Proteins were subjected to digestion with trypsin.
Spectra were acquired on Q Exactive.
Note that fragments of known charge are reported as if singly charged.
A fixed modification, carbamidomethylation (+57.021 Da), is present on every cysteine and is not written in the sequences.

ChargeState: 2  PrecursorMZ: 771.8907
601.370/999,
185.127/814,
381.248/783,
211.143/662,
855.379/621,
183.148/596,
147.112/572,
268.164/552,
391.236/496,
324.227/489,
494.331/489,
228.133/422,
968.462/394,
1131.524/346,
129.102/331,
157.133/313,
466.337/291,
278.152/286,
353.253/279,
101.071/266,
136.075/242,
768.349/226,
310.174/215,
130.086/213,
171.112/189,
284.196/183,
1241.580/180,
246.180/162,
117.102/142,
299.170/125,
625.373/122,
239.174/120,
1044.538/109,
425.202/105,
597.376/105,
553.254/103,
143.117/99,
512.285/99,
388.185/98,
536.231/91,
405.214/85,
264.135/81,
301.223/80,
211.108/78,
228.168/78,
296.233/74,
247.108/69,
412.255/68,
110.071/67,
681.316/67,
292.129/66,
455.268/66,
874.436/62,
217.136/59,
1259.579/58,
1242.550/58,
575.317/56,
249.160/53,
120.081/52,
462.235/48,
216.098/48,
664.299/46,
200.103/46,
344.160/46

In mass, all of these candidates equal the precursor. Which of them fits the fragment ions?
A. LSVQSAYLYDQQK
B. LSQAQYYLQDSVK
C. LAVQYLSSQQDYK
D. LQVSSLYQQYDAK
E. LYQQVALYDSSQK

Candidate C.

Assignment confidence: confident, 99%
Fragment matches:
  101.071 immonium Q
  129.102 y1-H2O
  130.086 y1-NH3
  136.075 immonium Y
  147.112 y1
  157.133 a2
  185.127 b2
  284.196 b3
  299.170 int(AVQ)
  310.174 y2
  405.214 int(QYL)
  412.255 b4
  425.202 y3
  462.235 int(AVQY)
  536.231 y4-NH3
  553.254 y4
  575.317 b5
  681.316 y5
  768.349 y6
  855.379 y7
  968.462 y8
  1131.524 y9
  1241.580 y10-H2O
  1242.550 y10-NH3
  1259.579 y10